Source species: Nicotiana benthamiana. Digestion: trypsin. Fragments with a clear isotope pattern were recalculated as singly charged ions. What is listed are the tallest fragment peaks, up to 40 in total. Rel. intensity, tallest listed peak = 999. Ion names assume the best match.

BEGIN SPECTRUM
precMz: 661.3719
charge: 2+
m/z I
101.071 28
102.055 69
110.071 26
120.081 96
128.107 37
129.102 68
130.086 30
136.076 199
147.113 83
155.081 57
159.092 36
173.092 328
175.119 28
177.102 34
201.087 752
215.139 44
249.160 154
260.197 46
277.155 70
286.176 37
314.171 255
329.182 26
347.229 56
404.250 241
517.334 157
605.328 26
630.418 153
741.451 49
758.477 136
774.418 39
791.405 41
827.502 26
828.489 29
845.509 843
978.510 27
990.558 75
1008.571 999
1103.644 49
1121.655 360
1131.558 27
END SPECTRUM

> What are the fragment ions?
| m/z | ion |
|---|---|
| 147.113 | y1 +K |
| 260.197 | y2 +L |
| 347.229 | y3 +S |
| 404.250 | y4 +G |
| 517.334 | y5 +L |
| 630.418 | y6 +L |
| 758.477 | y7 +Q |
| 845.509 | y8 +S |
| 1008.571 | y9 +Y |
| 1121.655 | y10 +I |
| 201.087 | b2 +AE |
| 314.171 | b3 +I |
| 129.102 | y1-H2O |
| 130.086 | y1-NH3 |
| 741.451 | y7-NH3 |
| 827.502 | y8-H2O |
| 828.489 | y8-NH3 |
| 990.558 | y9-H2O |
| 1103.644 | y10-H2O |
| 173.092 | a2 |
| 286.176 | a3 |
| 249.160 | int IY-CO |
| 277.155 | int IY |
| 329.182 | int SQL |
| 101.071 | immonium Q |
| 102.055 | immonium E |
| 136.076 | immonium Y |

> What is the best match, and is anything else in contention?
AEIYSQLLGSLK
Est. probability: 0.99

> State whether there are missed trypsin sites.
Zero missed sites.

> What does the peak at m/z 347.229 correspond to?
At m/z 347.229 the ion is y3, which denotes the last 3 residues (SLK), charge 1+.

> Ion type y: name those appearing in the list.
y1, y2, y3, y4, y5, y6, y7, y8, y9 and y10.